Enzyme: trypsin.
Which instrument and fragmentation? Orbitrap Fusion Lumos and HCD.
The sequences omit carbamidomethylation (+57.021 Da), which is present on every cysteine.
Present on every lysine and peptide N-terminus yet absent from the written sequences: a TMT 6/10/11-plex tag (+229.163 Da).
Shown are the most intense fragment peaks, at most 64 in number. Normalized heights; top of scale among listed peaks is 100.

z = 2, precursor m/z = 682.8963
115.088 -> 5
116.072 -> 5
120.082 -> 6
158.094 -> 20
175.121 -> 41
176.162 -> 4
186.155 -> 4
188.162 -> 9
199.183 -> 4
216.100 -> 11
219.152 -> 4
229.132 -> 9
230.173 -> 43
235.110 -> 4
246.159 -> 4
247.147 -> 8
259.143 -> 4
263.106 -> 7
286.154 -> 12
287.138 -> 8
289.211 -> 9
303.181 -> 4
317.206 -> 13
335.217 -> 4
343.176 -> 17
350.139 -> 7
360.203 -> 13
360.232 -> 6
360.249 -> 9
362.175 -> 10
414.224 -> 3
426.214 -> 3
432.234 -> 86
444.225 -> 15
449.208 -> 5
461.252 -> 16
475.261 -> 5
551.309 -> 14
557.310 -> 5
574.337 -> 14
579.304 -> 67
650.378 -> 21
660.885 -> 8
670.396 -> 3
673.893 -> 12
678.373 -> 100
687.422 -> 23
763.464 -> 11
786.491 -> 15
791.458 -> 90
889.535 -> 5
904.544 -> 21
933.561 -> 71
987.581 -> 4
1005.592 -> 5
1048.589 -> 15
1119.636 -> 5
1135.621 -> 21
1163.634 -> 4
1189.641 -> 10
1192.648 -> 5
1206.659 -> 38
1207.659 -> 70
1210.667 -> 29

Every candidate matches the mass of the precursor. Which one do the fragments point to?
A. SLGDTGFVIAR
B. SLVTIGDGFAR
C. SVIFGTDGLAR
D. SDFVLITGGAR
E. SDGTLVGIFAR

Choice D (SDFVLITGGAR).

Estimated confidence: 99%
Labelled peaks: 678.373 [b4] | 791.458 [b5] | 432.234 [b2] | 933.561 [y9] | 579.304 [b3] | 230.173 [cleaved tag] | 175.121 [y1] | 687.422 [y7] | 650.378 [a4] | 904.544 [b6] | 158.094 [y1-NH3] | 343.176 [y4-NH3] | 461.252 [y5] | 1048.589 [y10] | 786.491 [y8] | 444.225 [y5-NH3] | 574.337 [y6] | 551.309 [a3] | 317.206 [b1] | 360.203 [y4] | 673.893 [p-H2O^2] | 286.154 [y3-NH3] | 763.464 [a5] | 216.100 [TGG internal] | 362.175 [DFV internal] | 289.211 [a1] | 229.132 [y2-NH3] | 247.147 [FV internal] | 287.138 [TGGA internal] | 263.106 [DF internal] | 360.232 [FVL internal] | 120.082 [immonium F] | 557.310 [y6-NH3] | 475.261 [DFVL internal] | 1119.636 [b9] | 1005.592 [b7] | 235.110 [DF-CO internal] | 219.152 [FV-CO internal] | 303.181 [y3] | 246.159 [y2] | 987.581 [b7-H2O] | 414.224 [b2-H2O] | 670.396 [y7-NH3]